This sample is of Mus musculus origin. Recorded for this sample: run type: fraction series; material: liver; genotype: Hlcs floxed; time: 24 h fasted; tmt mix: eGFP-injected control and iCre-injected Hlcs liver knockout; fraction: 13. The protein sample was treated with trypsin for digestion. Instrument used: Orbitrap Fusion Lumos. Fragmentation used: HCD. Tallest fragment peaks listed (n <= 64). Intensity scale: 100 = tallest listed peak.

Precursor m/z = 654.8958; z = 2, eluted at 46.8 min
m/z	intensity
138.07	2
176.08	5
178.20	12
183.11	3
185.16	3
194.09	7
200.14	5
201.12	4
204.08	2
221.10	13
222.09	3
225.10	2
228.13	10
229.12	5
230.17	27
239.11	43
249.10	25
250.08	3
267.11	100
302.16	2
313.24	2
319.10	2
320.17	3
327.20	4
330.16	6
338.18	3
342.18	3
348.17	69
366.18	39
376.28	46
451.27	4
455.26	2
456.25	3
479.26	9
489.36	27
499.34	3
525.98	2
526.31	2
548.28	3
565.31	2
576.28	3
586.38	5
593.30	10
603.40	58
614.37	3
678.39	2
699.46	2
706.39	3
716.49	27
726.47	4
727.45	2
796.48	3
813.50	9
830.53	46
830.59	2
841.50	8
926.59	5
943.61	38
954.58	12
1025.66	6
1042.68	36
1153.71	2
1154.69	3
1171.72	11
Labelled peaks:
| m/z | ion |
|---|---|
| 376.28 | y1+ +K(+229.16) |
| 489.36 | y2+ +L |
| 603.40 | y3+ +N |
| 716.49 | y4+ +I |
| 830.53 | y5+ +N |
| 943.61 | y6+ +I |
| 1042.68 | y7+ +V |
| 1171.72 | y8+ +E |
| 267.11 | b2+ +HE |
| 366.18 | b3+ +V |
| 479.26 | b4+ +I |
| 593.30 | b5+ +N |
| 706.39 | b6+ +I |
| 699.46 | y4-NH3+ |
| 813.50 | y5-NH3+ |
| 926.59 | y6-NH3+ |
| 1025.66 | y7-NH3+ |
| 1153.71 | y8-H2O+ |
| 1154.69 | y8-NH3+ |
| 249.10 | b2-H2O+ |
| 348.17 | b3-H2O+ |
| 576.28 | b5-NH3+ |
| 239.11 | a2+ |
| 338.18 | a3+ |
| 451.27 | a4+ |
| 565.31 | a5+ |
| 678.39 | a6+ |
| 200.14 | internal IN-CO |
| 201.12 | internal EV-CO |
| 228.13 | internal IN |
| 229.12 | internal EV |
| 327.20 | internal VIN |
| 342.18 | internal NIN |
| 455.26 | internal ININ |
| 456.25 | internal EVIN |
| 230.17 | whole tag |
What it could be:
* HEVININLK(+229.16) (confident, 99%)
Chemical formula: C56[13C]4H102N15[15N]O16 | Matched intensity: 85% | Bonds covered: 8 of 8 | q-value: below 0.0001 | Precursor neutral mass: 1307.777 Da | Stretches of unproven order: none